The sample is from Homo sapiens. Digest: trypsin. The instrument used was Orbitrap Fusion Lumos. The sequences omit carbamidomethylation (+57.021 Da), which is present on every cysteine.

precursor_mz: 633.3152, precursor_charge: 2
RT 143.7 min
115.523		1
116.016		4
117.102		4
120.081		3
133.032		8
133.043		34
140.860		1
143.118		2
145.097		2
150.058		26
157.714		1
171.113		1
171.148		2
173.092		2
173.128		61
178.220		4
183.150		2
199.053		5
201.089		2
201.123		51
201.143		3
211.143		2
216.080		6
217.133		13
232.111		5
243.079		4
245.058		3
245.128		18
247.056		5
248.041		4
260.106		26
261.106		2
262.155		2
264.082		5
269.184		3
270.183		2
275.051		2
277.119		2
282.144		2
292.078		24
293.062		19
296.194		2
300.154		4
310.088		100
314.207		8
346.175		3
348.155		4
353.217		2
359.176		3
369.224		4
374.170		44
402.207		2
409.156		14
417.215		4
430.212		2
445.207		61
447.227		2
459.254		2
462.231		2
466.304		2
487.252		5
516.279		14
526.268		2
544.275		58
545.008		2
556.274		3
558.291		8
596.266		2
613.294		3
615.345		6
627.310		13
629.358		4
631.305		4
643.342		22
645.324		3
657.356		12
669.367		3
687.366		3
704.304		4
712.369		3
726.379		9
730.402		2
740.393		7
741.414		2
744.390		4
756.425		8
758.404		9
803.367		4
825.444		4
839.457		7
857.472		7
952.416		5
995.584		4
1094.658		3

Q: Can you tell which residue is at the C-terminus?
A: That is methionine (M).

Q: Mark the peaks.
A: 150.058 y1 +M; 310.088 y2 +C; 409.156 y3 +V; 952.416 y8; 201.123 b2 +SI; 314.207 b3 +L; 687.366 b6 +PFE; 758.404 b7 +A; 857.472 b8 +V; 292.078 y2-18; 296.194 b3-18; 669.367 b6-18; 740.393 b7-18; 839.457 b8-18; 173.128 a2; 282.144 internal EAV-18; 300.154 internal EAV; 348.155 internal FEA; 359.176 internal VVC; 374.170 internal PFE; 430.212 internal AVVC; 445.207 internal PFEA; 487.252 internal LPFE; 544.275 internal PFEAV; 643.342 internal PFEAVV; 120.081 F immonium; 133.043 C(cam) immonium

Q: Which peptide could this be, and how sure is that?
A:
1. SILPFEAVVCM [confident]